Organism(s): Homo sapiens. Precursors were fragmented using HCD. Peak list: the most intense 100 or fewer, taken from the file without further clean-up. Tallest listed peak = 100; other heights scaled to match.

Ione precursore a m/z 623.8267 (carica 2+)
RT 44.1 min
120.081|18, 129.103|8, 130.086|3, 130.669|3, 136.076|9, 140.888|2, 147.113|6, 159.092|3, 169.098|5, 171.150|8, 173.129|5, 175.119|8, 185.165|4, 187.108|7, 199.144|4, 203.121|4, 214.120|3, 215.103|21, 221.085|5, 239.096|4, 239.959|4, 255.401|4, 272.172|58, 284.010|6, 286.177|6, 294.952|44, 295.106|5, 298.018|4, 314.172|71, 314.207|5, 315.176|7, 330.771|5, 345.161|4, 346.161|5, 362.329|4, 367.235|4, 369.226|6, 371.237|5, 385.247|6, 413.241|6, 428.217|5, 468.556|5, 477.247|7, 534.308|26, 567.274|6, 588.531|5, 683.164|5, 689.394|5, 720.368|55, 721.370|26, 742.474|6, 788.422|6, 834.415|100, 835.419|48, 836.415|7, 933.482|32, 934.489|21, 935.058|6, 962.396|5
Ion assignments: 175.119 is y1 +R | 272.172 is y2 +P | 534.308 is y4 +YV | 720.368 is y6 +GE | 834.415 is y7 +N | 933.482 is y8 +V | 215.103 is b2 +VD | 314.172 is b3 +V | 413.241 is b4 +V | 567.274 is b6-17 | 187.108 is a2 | 286.177 is a3 | 385.247 is a4 | 171.150 is internal VV-28 | 199.144 is internal VV | 214.120 is internal VN | 428.217 is internal DVVN | 136.076 is imm. Y | 315.176 is b3 M+1 | 721.370 is y6 M+1 | 835.419 is y7 M+1 | 836.415 is y7 M+2 | 934.489 is y8 M+1
Hits: {"VDVVNGEYVPR": "99%"}
Modified residues: none | Elemental formula: C55H87N15O18 | Monoisotopic mass: 1245.6354 Da | Precursor error: +2.8 ppm | Explained intensity: 71% | From protein: Unconventional prefoldin RPB5 interactor 1 (URI1, O94763) | Observed mass: 1245.639 Da